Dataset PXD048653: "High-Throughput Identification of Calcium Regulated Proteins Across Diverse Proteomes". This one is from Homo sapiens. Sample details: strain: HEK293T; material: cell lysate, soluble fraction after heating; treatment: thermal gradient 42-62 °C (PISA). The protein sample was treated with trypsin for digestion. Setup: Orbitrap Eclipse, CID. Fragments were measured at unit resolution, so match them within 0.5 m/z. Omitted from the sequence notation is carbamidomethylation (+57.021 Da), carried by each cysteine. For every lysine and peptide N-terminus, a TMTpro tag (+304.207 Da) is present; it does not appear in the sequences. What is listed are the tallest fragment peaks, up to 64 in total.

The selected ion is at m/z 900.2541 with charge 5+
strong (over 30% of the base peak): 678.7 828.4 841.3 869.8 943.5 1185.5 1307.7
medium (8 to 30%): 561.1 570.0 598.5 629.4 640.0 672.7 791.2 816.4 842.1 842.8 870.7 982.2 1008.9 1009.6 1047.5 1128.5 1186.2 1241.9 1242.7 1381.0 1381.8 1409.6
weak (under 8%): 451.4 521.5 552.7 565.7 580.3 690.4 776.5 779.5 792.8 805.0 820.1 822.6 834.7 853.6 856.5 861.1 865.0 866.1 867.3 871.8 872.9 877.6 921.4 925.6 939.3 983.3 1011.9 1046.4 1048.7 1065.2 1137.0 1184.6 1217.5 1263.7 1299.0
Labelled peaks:
451.4 → y1
521.5 → y4++
570.0 → y5++
598.5 → y6++
678.7 → y7++
841.3 → y10++
869.8 → y11++
943.5 → y12++
1008.9 → y13++
1065.2 → y14++
776.5 → b4
982.2 → b15++
1128.5 → b17++
1185.5 → b18++
1241.9 → b19++
1381.0 → b21++
1409.6 → b22++
Peptide: LFPNSLDQTDMHGDSEYNIMFGPDICGPGTKK [0.99]
Calculated mass: 4496.2272 Da | Mass error: +1.5 ppm | Source protein: Calreticulin (CALR, P27797) | Protein positions: 112-143 | Taxon: Homo sapiens